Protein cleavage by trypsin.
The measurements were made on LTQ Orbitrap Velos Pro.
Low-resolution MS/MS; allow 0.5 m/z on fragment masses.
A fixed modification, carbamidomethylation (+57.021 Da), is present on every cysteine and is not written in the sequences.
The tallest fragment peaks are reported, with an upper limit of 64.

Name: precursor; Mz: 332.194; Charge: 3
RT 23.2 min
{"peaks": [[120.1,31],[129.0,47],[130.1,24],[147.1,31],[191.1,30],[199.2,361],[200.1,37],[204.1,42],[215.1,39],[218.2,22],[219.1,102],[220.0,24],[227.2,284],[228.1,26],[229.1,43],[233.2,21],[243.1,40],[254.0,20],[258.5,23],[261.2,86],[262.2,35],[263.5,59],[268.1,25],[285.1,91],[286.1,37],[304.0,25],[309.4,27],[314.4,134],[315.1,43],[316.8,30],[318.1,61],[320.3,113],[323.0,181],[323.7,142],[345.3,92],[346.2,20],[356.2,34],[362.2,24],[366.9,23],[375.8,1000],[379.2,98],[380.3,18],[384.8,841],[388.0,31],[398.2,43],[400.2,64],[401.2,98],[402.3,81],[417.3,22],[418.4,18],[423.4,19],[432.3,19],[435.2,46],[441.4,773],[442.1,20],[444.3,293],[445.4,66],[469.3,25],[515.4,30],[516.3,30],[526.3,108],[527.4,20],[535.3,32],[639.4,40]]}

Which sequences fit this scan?
ILELGAGHGK
Probability correct: 0.98

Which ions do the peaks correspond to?
- 147.1: y1
- 199.2: a2
- 204.1: y2
- 227.2: b2
- 320.3: y7(2+)
- 356.2: b3
- 375.8: y8-18(2+)
- 384.8: y8(2+)
- 398.2: y4
- 441.4: y9(2+)
- 526.3: y6 or b5
- 639.4: y7